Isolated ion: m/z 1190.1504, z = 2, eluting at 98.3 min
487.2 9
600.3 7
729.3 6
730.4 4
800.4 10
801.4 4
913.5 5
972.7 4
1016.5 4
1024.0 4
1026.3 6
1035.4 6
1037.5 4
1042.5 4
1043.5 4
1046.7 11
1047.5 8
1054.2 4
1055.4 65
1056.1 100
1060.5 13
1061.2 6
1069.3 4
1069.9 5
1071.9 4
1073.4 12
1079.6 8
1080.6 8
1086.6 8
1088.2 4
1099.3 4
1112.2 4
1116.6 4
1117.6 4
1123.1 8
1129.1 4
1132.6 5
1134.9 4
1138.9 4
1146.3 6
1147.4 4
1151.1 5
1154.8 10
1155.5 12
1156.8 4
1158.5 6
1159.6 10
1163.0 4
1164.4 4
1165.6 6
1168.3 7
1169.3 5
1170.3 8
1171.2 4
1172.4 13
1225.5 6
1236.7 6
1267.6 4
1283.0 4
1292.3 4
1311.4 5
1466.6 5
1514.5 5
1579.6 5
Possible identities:
  (+57.02)-VIPGAAEGSSDLAQLLAELGGVVR: 0.40
Measured neutral mass: 2378.286 Da
Peak identities: 487.2: y(5); 600.3: y(6); 729.3: y(7); 800.4: y(8); 801.4: y(8) isotope; 913.5: y(9); 1046.7: y(22)-H2O++; 1055.4: y(22)++; 1112.2: y(23)++; 1154.8: y(11); 1225.5: b(13); 1466.6: b(15); 1579.6: b(16)

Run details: The protease here was trypsin. The data were collected using CID fragmentation. MS2 resolution: low (0.5 m/z tolerance).